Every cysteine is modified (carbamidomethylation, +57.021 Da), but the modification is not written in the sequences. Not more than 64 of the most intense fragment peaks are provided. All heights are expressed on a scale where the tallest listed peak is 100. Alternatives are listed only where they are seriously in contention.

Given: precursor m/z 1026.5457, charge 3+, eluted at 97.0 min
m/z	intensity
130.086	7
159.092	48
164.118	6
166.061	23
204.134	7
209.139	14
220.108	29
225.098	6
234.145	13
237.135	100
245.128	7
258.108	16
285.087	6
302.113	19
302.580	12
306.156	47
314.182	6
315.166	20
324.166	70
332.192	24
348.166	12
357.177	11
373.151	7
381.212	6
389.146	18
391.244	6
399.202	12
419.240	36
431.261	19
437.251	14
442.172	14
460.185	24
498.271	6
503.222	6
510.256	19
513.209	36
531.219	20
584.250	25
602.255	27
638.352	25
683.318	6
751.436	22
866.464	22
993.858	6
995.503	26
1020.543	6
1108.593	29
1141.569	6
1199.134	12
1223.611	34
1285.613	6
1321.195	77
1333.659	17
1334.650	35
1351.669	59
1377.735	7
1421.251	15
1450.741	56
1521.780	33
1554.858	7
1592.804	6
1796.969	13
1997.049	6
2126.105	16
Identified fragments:
y2 204.134
y3 332.192
y4 431.261
y15 1554.858
y17 1796.969
y19 1997.049
y20 2126.105
y23++ 1199.134
y25++ 1321.195
y26++ 1377.735
y27++ 1421.251
b2 237.135
b3 324.166
b4 437.251
y1-NH3 130.086
y3-H2O 314.182
y3-NH3 315.166
b3-H2O 306.156
b4-H2O 419.240
b15-H2O 1592.804
b19-H2O++ 995.503
a2 209.139
parent-H2O+++ 1020.543
int(HS) 225.098
int(PF) 245.128
Leading candidate: VHSLPFATVEAEEISGSRPAEVLNLVQGK, probability 90%
Calculated mass: 3076.6193 Da
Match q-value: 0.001
Protein match: Aldehyde dehydrogenase (KK1_001719, A0A151SL32)
Residues: 31-59
Species: Cajanus cajan
Measured neutral mass: 3076.615 Da
Cleavage: one end was not made by the enzyme
Order taken from the database: V1-H2, P5-F6, A7-V9, A11-E12, E13-I14, S15-L25, G28-K29

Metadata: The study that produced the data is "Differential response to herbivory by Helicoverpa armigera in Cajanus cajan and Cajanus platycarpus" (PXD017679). Biological source: Cajanus cajan. Conditions of this sample: material: leaf. Digestion was done with trypsin. The instrument was Q Exactive HF.